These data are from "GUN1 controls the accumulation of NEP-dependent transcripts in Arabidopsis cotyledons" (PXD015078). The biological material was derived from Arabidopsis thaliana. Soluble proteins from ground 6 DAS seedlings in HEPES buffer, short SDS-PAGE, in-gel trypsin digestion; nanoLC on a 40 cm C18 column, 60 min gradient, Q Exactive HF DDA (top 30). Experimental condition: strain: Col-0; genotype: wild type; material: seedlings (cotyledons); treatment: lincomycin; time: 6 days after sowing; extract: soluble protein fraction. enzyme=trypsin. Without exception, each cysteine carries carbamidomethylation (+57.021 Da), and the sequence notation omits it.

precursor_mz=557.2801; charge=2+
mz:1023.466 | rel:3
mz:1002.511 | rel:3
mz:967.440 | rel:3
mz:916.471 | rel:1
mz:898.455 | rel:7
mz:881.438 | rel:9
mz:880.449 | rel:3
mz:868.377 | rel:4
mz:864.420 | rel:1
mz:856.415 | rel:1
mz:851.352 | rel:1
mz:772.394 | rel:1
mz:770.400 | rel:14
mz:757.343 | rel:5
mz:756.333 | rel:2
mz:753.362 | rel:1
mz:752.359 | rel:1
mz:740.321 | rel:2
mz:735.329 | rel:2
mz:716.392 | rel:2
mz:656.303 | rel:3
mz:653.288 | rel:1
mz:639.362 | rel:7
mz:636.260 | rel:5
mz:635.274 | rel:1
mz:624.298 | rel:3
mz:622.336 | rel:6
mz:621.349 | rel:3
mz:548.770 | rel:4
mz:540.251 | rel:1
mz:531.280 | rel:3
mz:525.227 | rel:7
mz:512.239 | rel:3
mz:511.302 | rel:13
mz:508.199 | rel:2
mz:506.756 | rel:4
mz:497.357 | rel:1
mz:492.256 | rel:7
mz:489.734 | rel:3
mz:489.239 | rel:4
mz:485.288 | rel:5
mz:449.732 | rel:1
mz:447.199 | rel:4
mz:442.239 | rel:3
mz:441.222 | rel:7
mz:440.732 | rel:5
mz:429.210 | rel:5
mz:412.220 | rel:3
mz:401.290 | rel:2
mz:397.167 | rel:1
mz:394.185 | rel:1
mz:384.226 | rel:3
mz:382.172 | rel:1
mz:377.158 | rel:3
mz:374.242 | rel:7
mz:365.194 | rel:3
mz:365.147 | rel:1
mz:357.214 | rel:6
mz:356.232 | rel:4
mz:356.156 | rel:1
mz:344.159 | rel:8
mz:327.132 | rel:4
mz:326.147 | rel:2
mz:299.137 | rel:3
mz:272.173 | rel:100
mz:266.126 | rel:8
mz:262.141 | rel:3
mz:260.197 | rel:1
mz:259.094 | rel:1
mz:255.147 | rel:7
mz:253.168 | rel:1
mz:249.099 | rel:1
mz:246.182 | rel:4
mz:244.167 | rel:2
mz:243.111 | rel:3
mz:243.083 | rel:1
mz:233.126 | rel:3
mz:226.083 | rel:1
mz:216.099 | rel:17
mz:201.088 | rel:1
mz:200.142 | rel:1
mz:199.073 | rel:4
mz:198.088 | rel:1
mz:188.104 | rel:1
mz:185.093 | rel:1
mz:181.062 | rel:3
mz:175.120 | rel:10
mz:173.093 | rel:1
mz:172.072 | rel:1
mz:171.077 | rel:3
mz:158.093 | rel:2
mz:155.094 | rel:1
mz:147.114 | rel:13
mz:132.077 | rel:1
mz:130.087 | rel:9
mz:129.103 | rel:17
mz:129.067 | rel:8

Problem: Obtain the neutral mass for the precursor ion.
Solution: Neutral mass = 2 × (m/z − 1.00728) = 1112.546 Da.

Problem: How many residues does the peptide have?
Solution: The peptide is 9 residues long.

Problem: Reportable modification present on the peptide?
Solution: Modifications to report: none.

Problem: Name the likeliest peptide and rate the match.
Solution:
  TNQMQHQVK, firm

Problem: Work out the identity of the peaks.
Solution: b2+ at 216.10, y1-H2O+ at 129.10, y6+ at 770.40, y1+ at 147.11, y4+ at 511.30, y1-NH3+ at 130.09, y7-NH3+ at 881.44, b3+ at 344.16, y7+ at 898.46, int QMQH at 525.23, y7-NH3++ at 441.22, y3+ at 374.24, y5+ at 639.36, y3-NH3+ at 357.21, y5-NH3+ at 622.34, y2+ at 246.18, b3-NH3+ at 327.13, y3-H2O+ at 356.23, b7+ at 868.38, b2-NH3+ at 199.07, precursor-NH3++ at 548.77, y8++ at 506.76, int HQV at 365.19, b8+ at 967.44, b6+ at 740.32, b3-H2O+ at 326.15, b2-H2O+ at 198.09, b7-NH3+ at 851.35, a2+ at 188.10, int QHQ at 394.19, int MQH at 397.17, y7++ at 449.73

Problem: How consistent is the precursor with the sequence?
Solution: Expected m/z 557.2771; deviation +5.4 ppm.

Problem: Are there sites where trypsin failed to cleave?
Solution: It has none.

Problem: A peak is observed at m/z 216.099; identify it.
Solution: Identity of m/z 216.099: b2+ - the first 2 residues (TN), charge 1+.